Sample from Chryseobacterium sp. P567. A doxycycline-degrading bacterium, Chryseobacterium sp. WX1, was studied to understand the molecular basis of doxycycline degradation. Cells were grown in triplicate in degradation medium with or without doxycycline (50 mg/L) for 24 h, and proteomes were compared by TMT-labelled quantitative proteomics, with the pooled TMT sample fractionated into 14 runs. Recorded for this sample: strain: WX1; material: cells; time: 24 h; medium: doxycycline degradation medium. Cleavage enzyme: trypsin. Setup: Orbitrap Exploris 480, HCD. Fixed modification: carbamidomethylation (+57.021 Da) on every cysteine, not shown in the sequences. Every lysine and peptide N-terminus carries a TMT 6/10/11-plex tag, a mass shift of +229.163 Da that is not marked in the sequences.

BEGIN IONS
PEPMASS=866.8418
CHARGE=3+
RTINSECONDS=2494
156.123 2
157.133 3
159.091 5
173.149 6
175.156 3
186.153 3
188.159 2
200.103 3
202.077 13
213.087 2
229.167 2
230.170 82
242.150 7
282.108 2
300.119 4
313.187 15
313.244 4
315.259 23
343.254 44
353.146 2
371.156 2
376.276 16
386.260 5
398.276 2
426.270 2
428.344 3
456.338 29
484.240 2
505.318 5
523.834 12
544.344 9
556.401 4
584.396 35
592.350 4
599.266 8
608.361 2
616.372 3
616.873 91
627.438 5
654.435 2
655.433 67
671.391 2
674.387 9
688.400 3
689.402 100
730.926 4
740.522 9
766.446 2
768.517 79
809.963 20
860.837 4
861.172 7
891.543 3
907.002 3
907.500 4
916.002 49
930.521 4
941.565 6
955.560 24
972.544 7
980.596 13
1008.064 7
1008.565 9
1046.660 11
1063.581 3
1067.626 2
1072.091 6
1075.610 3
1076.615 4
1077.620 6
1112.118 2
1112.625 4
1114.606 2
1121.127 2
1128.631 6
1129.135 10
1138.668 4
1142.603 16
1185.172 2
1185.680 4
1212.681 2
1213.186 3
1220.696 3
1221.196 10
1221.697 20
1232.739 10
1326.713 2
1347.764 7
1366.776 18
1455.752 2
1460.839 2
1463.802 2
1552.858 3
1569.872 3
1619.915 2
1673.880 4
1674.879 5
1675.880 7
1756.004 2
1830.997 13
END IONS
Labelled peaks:
  159.091 imm. W
  200.103 int QA
  213.087 int PD
  230.170 intact tag
  242.150 int LQ
  282.108 int PDS-H2O
  300.119 int PDS
  313.187 int LQA
  315.259 a1
  343.254 b1
  371.156 int PDSA
  376.276 y1
  426.270 int LQAI
  428.344 a2
  456.338 b2
  484.240 int PDSAL
  505.318 y2
  523.834 y5++
  544.344 int WK
  556.401 a3
  584.396 b3
  592.350 y3
  599.266 int PDSALD
  608.361 y6-NH3++
  616.873 y6++
  627.438 a4
  655.433 b4
  671.391 y4-H2O
  674.387 y7++
  689.402 y4
  730.926 y8++
  740.522 a5
  766.446 y9++
  768.517 b5
  809.963 y10++
  860.837 precursor-H2O+++
  861.172 precursor-NH3+++
  907.002 y12-H2O++
  907.500 y12-H2O++ 13C
  916.002 y12++
  955.560 b13++
  972.544 y13++
  980.596 b7
  1008.064 y14++
  1008.565 y14++ 13C
  1046.660 y5
  1063.581 y15-NH3++
  1067.626 b8
  1072.091 y15++
  1112.118 b16++
  1112.625 b16++ 13C
  1128.631 y16++
  1129.135 y16++ 13C
  1138.668 b9
  1232.739 y6
  1347.764 y7
  1366.776 b11
  1460.839 y8
  1552.858 b12
  1830.997 y12
First choice: ILQAIPDSALDWKPSEK, 99%
Elemental formula: C111[13C]12H199N24[15N]3O33
Calculated monoisotopic mass: 2597.5037 Da
Precursor error: -0.1 ppm
Intensity explained: 84%
Precursor neutral mass: 2597.504 Da
Order not shown by the fragments: P6-D7